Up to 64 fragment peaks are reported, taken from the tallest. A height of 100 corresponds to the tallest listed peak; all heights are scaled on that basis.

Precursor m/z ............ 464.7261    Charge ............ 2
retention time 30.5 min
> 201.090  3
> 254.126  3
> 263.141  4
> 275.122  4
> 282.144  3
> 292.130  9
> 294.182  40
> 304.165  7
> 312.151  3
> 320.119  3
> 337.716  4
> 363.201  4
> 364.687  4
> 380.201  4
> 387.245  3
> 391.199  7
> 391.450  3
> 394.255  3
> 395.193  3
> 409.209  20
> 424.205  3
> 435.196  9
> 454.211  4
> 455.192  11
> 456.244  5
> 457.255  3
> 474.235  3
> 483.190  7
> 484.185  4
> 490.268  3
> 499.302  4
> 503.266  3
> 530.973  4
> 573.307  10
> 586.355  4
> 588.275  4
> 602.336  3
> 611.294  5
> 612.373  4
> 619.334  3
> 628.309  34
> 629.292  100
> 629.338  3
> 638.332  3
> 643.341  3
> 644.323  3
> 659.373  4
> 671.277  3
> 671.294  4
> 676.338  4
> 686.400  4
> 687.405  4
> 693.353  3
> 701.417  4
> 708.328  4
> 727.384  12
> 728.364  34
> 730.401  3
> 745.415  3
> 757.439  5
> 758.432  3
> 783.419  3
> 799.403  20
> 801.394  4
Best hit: EAEAFSFK
Confidence: fair, 70%
Annotated peaks:
> 201.090  3 "b2"
> 254.126  3 "unassigned"
> 263.141  4 "unassigned"
> 275.122  4 "unassigned"
> 282.144  3 "unassigned"
> 292.130  9 "unassigned"
> 294.182  40 "y2"
> 304.165  7 "unassigned"
> 312.151  3 "unassigned"
> 320.119  3 "unassigned"
> 337.716  4 "unassigned"
> 363.201  4 "y3-H2O"
> 364.687  4 "y6^2+"
> 380.201  4 "unassigned"
> 387.245  3 "unassigned"
> 391.199  7 "y7-H2O^2+"
> 391.450  3 "unassigned"
> 394.255  3 "unassigned"
> 395.193  3 "unassigned"
> 409.209  20 "unassigned"
> 424.205  3 "unassigned"
> 435.196  9 "unassigned"
> 454.211  4 "unassigned"
> 455.192  11 "unassigned"
> 456.244  5 "unassigned"
> 457.255  3 "unassigned"
> 474.235  3 "unassigned"
> 483.190  7 "unassigned"
> 484.185  4 "unassigned"
> 490.268  3 "unassigned"
> 499.302  4 "unassigned"
> 503.266  3 "unassigned"
> 530.973  4 "unassigned"
> 573.307  10 "unassigned"
> 586.355  4 "unassigned"
> 588.275  4 "unassigned"
> 602.336  3 "unassigned"
> 611.294  5 "unassigned"
> 612.373  4 "unassigned"
> 619.334  3 "unassigned"
> 628.309  34 "unassigned"
> 629.292  100 "unassigned"
> 629.338  3 "unassigned"
> 638.332  3 "unassigned"
> 643.341  3 "unassigned"
> 644.323  3 "unassigned"
> 659.373  4 "unassigned"
> 671.277  3 "unassigned"
> 671.294  4 "unassigned"
> 676.338  4 "unassigned"
> 686.400  4 "unassigned"
> 687.405  4 "unassigned"
> 693.353  3 "unassigned"
> 701.417  4 "unassigned"
> 708.328  4 "unassigned"
> 727.384  12 "unassigned"
> 728.364  34 "y6"
> 730.401  3 "unassigned"
> 745.415  3 "unassigned"
> 757.439  5 "unassigned"
> 758.432  3 "unassigned"
> 783.419  3 "unassigned"
> 799.403  20 "y7"
> 801.394  4 "unassigned"

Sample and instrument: The sample derives from Phocaeicola dorei CL02T00C15. Conditions of this sample: strain: CL02T00C15; medium: SAB+ broth. Digestion protease: trypsin. Measurements were performed with timsTOF Pro as the instrument.